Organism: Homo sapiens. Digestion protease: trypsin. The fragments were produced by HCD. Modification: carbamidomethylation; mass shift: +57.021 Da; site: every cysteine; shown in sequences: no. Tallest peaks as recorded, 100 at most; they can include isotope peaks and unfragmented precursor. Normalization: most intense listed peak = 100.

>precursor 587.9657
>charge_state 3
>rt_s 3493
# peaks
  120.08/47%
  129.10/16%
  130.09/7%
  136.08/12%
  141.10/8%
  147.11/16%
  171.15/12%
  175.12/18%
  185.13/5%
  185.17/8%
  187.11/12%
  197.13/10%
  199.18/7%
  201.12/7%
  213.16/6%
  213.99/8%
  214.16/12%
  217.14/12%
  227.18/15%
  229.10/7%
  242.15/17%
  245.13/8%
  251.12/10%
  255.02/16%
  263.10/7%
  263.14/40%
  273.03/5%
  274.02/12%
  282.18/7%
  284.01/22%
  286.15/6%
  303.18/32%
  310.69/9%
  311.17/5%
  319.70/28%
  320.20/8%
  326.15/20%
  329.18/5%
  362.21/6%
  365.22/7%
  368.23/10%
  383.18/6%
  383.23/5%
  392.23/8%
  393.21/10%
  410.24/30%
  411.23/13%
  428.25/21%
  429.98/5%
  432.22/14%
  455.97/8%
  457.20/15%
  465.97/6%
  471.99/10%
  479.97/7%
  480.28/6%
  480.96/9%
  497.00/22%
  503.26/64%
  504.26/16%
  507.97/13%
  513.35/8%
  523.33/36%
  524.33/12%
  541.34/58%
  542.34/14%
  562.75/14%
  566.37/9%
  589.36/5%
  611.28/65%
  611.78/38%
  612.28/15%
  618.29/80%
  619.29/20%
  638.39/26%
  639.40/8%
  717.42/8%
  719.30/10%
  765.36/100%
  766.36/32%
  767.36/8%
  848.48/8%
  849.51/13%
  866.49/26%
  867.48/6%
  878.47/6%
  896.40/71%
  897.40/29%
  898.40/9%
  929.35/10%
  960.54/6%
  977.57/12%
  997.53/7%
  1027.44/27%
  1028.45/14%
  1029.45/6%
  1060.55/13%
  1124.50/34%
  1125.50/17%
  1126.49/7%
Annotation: 175.12: y1 | 303.18: y2 | 432.22: y3 | 503.26: y4 | 618.29: y5 | 765.36: y6 | 383.18: y6^2+ | 896.40: y7 | 1027.44: y8 | 1124.50: y9 | 562.75: y9^2+ | 611.28: y10^2+ | 242.15: b2 | 329.18: b3 | 428.25: b4 | 541.34: b5 | 638.39: b6 | 866.49: b8 | 997.53: b9 | 286.15: y2-NH3 | 311.17: b3-H2O | 410.24: b4-H2O | 411.23: b4-NH3 | 523.33: b5-H2O | 848.48: b8-H2O | 214.16: a2 | 513.35: a5 | 185.17: int(VI-CO) | 187.11: int(SV) | 201.12: int(LS) | 213.16: int(VI) | 229.10: int(PM) | 263.10: int(FD) | 326.15: int(PPM) | 457.20: int(PPMM) | 120.08: F immonium | 504.26: y4 iso1 | 542.34: b5 iso1 | 611.78: y10^2+ iso1 | 612.28: y10^2+ iso2 | 619.29: y5 iso1 | 639.40: b6 iso1 | 766.36: y6 iso1 | 767.36: y6 iso2 | 867.48: b8 iso1 | 897.40: y7 iso1 | 898.40: y7 iso2 | 1028.45: y8 iso1 | 1029.45: y8 iso2 | 1125.50: y9 iso1
Putative peptide: QLSVIPPMMFDAEQR 0.99
Molecular formula: C77H124N20O23S2
Error: +9.2 ppm
Matched intensity: 68%
Protein: Nuclear receptor corepressor 1 (NCOR1, O75376)
Position in protein: 399-413